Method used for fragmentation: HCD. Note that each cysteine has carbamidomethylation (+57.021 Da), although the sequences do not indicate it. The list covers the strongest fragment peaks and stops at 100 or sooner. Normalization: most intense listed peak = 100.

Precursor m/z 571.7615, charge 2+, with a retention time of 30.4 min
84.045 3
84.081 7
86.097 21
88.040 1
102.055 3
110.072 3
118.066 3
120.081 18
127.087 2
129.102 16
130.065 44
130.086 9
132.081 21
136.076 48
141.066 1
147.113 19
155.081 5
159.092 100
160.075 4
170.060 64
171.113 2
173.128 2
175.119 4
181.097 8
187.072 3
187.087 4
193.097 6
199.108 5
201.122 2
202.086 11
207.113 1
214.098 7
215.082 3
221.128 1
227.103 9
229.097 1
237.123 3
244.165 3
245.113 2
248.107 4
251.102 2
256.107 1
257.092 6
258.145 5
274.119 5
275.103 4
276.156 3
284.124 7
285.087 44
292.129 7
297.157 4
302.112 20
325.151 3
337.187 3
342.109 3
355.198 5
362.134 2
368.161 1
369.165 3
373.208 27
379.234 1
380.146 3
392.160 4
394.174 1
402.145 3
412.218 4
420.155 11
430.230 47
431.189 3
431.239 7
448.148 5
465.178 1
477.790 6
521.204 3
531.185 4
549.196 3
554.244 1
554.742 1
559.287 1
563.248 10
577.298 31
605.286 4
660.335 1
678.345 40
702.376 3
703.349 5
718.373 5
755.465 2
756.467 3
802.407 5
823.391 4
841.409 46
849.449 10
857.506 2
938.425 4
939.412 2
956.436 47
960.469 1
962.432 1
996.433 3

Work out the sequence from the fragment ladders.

The 2+ precursor at m/z 571.7615 corresponds to a neutral mass of 1141.508 Da.

y series, read from the C-terminus, starting from water plus a proton (19.018):
y1 147.113: +128.095 = K
y2 276.156: +129.043 = E
y3 373.208: +97.052 = P
y4 430.230: +57.022 = G
y5 577.298: +147.068 = F
y6 678.345: +101.047 = T
y7 841.409: +163.064 = Y
y8 956.436: +115.027 = D
Taking the last y ion from MH+ leaves 186.08 = W

b series | from N-terminus | start H+ (1.007):
b2 302.112: +301.105 = a gap, perhaps D + W
b3 465.178: +163.066 = Y

matched_peptide = WDYTFGPEK; calculated_mass = 1141.508 Da.

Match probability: 99%
Fragment assignments:
ion	m/z
y1	147.113
y2	276.156
y3	373.208
y4	430.230
y5	577.298
y6	678.345
y7	841.409
y8	956.436
b2	302.112
b3	465.178
y1-H2O	129.102
y1-NH3	130.086
y2-H2O	258.145
y3-H2O	355.198
y4-H2O	412.218
y5-H2O	559.287
y6-H2O	660.335
y7-H2O	823.391
y8-H2O	938.425
y8-NH3	939.412
a2	274.119
prec-NH3²⁺	563.248
int GP-CO	127.087
int GP	155.081
int PE-CO	199.108
int PE	227.103
int GPE	284.124
int DYT-H2O	362.134
int DYT	380.146
imm(E-H2O)	84.045
imm(K-NH3)	84.081
imm(D)	88.040
imm(E)	102.055
imm(F)	120.081
imm(Y)	136.076
imm(W)	159.092